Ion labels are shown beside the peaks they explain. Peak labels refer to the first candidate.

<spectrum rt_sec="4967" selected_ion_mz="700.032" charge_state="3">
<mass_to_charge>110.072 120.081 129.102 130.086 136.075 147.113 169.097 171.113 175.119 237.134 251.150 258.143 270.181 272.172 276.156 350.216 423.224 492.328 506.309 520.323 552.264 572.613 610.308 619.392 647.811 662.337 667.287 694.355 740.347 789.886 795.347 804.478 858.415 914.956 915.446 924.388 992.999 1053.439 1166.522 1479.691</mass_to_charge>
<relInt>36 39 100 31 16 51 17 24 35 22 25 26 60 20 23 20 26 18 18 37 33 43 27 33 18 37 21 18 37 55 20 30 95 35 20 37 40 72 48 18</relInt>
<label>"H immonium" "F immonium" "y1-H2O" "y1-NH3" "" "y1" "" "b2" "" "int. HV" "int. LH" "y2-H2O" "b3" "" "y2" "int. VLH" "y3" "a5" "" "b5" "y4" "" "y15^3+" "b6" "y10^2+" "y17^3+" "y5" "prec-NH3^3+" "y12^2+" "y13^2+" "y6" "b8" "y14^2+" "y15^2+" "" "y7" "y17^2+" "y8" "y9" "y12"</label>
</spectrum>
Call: LGVLHVGQKLEEQDEFEK 0.99
PTMs: none; Protein match: Phosphatidylinositol-3-phosphatase SAC1 (Sacm1l, Q9EP69); Residues: 415-432; Protein's organism: Mus musculus; Measured neutral mass: 2097.074 Da

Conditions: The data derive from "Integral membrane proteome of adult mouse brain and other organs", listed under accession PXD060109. The origin of the sample is Mus musculus. Proteins were proteolysed with trypsin.